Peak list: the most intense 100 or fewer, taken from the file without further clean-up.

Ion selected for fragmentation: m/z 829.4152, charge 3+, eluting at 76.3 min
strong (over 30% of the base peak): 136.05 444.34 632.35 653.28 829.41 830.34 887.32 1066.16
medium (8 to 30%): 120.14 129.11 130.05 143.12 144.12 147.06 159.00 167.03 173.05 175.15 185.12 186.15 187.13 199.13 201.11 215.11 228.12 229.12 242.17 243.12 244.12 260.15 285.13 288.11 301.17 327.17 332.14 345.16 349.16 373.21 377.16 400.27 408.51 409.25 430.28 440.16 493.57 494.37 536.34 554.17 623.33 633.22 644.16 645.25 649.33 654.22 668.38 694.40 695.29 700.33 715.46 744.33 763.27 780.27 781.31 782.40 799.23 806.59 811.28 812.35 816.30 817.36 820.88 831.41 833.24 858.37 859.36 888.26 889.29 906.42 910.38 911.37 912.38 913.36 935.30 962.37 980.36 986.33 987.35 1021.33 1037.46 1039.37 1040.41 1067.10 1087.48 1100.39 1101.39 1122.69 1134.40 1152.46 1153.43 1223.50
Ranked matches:
1. H(+57.02)TGSNVYAVNYALEESGTYILK (0.50)
2. (+57.02)-HTGSNVYAVNYALEESGTYILK (0.15)
Matched peaks (top candidate): Imm-Y 136.05, y1 147.06, a1 167.03, y2-NH3 243.12, y2 260.15, b6++ 327.17, y3 373.21, b7++ 408.51, b4 440.16, b8++ 444.34, y4 536.34, b5 554.17, b11-H2O++ 623.33, b11++ 632.35, b6 653.28, b6 M+1 654.22, y6 694.40, y7 781.31, y7 M+1 782.40, b7-NH3 799.23, b7 816.30, b7 M+1 817.36, b8 887.32, b8 M+1 888.26, y8 910.38, y8 M+1 911.37, b9 986.33, b9 M+1 987.35, y9 1039.37, y9 M+1 1040.41, b10 1100.39, b10 M+1 1101.39, y10 1152.46, y10 M+1 1153.43, y11 1223.50

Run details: Organism: Exaiptasia diaphana. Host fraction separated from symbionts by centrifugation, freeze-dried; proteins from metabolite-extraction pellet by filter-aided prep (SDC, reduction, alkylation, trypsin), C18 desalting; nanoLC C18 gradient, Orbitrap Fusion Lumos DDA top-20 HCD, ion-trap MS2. The sample: material: host tissue fraction (symbionts removed). The proteins underwent trypsin digestion. Note that the data were acquired on Orbitrap Fusion Lumos with HCD fragmentation. MS2 resolution: low (0.5 m/z tolerance).